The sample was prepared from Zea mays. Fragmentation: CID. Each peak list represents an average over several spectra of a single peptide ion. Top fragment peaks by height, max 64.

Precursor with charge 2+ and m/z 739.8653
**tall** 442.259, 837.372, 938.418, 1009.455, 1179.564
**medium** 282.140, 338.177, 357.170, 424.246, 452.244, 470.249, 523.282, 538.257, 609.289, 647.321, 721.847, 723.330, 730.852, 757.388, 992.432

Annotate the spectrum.
338.177 → y2
538.257 → y4
609.289 → y5
723.330 → y6
837.372 → y7
938.418 → y8
1009.455 → y9
1179.564 → y11
357.170 → b4
470.249 → b5
992.432 → y9-NH3
282.140 → b3-H2O
452.244 → b5-H2O
523.282 → b6-H2O
442.259 → a5
730.852 → precursor-H2O²⁺

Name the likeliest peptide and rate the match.
1) EGLGIATNNAAEYR [0.99]

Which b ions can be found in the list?
b4 and b5.

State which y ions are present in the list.
y2, y4, y5, y6, y7, y8, y9 and y11.

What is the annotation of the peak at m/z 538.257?
Identity of m/z 538.257: y4 - the last 4 residues (AEYR), charge 1+.